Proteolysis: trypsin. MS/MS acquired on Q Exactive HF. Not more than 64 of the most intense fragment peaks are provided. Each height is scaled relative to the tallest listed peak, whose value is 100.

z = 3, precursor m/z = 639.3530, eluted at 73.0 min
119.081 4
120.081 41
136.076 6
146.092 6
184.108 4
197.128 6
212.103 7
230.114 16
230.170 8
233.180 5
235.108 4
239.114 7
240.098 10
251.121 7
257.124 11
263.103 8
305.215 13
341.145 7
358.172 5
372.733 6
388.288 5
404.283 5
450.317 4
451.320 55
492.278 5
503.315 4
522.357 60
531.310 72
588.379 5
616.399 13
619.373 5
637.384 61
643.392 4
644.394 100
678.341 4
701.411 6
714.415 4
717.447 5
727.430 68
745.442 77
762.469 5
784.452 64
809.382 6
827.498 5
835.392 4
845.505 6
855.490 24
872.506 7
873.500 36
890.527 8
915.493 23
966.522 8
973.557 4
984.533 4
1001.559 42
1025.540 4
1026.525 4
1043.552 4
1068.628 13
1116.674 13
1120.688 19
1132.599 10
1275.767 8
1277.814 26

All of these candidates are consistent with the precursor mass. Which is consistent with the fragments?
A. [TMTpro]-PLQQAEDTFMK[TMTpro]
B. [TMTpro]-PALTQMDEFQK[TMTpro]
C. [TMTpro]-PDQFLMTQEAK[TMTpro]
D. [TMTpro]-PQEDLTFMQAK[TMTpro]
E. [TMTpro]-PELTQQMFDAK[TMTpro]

Answer: E, [TMTpro]-PELTQQMFDAK[TMTpro]. Ion matches (b and y): 1 for A, 2 for B, 2 for C, 2 for D and 12 for E.

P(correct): 99%
Fragment annotation: b3 at 644.394; b4 at 745.442; b2 at 531.310; b4-H2O at 727.430; y4 at 784.452; y3 at 637.384; y2 at 522.357; y1 at 451.320; b6 at 1001.559; immonium F at 120.081; b5 at 873.500; b5-H2O at 855.490; y5 at 915.493; internal-TQ at 230.114; a3 at 616.399; tag ion at 305.215; internal-QQ at 257.124; b7 at 1132.599; internal-FD at 263.103; internal-TQ-H2O at 212.103; a5 at 845.505; internal-TQQ at 358.172; a4 at 717.447; y3-H2O at 619.373; a2 at 503.315; y6 at 1043.552; internal-FD-CO at 235.108; y6-NH3 at 1026.525; y6-H2O at 1025.540; b6-NH3 at 984.533; a6 at 973.557